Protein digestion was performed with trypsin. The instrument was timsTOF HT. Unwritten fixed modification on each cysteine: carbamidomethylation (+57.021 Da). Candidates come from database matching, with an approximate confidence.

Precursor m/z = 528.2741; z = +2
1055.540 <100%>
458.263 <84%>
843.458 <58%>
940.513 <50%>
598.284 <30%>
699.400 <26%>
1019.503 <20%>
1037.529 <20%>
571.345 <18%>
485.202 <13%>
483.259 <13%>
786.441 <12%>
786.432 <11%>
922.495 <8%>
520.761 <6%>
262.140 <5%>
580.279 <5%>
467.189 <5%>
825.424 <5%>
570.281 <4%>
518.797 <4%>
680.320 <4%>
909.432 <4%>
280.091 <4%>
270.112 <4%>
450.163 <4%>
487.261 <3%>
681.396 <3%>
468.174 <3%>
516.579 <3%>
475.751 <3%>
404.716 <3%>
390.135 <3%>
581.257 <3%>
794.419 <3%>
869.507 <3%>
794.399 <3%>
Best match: DPGSQIPVDK, probability 99%
Modifications: none | Formula: C45H74N12O17 | Share of listed intensity explained: 81% | Measured neutral mass: 1054.534 Da | Order taken from the database: P7-V8
Fragment annotation:
mz,ion
262.140,y2
270.112,b3
458.263,y4
467.189,b5-H2O
468.174,b5-NH3
483.259,internal-PGSQI
485.202,b5
571.345,y5
580.279,b6-H2O
581.257,b6-NH3
598.284,b6
681.396,y6-H2O
699.400,y6
786.432,y7
794.399,b8
843.458,y8
909.432,b9
922.495,y9-H2O
940.513,y9
1055.540,parent